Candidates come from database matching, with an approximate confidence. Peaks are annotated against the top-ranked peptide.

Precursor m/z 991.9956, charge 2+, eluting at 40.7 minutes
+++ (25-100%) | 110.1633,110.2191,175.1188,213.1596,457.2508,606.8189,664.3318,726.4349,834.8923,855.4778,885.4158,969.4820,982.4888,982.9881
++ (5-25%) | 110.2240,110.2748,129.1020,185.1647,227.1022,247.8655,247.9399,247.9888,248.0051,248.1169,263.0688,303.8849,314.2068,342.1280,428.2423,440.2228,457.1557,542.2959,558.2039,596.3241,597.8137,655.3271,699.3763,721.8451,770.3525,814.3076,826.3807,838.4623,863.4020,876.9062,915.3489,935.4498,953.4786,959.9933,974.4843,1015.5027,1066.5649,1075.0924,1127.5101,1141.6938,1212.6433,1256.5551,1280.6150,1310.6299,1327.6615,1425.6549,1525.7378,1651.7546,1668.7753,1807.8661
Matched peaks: [(175.1188, "y1"), (185.1647, "a2"), (213.1596, "b2"), (227.1022, "internal PE"), (314.2068, "b3"), (342.1280, "internal PED"), (440.2228, "y4-NH3"), (457.1557, "internal PEDD"), (457.2508, "y4"), (542.2959, "y9 2+"), (596.3241, "y5-NH3"), (597.8137, "y10-H2O 2+"), (606.8189, "y10 2+"), (655.3271, "b6"), (664.3318, "y11 2+"), (721.8451, "y12 2+"), (726.4349, "y6"), (770.3525, "b7"), (826.3807, "y14-NH3 2+"), (834.8923, "y14 2+"), (855.4778, "y7"), (876.9062, "y15-NH3 2+"), (885.4158, "y15 2+"), (953.4786, "y8-NH3"), (982.4888, "precursor-H2O 2+"), (982.9881, "precursor-NH3 2+"), (1066.5649, "y9-NH3"), (1127.5101, "b10"), (1256.5551, "b11"), (1310.6299, "y11-NH3"), (1327.6615, "y11"), (1425.6549, "y12-NH3"), (1525.7378, "b13"), (1651.7546, "y14-NH3"), (1668.7753, "y14"), (1807.8661, "b16")]
Candidates, best first:
1. LVTPEDDELDELRPGQR selected as M+1 (confidence 90%)
Mods: none | Formula: C83H136N24O32 | Share of listed intensity explained: 71% | Precursor neutral mass: 1981.977 Da (M+1 peak)

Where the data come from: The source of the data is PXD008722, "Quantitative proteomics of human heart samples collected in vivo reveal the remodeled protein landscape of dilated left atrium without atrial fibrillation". The specimen is from Homo sapiens. The sample: material: right atrium biopsy; clinical group: mitral valve regurgitation; fraction: 3. Protein digestion was performed with trypsin. Spectra were recorded on Q Exactive using HCD fragmentation.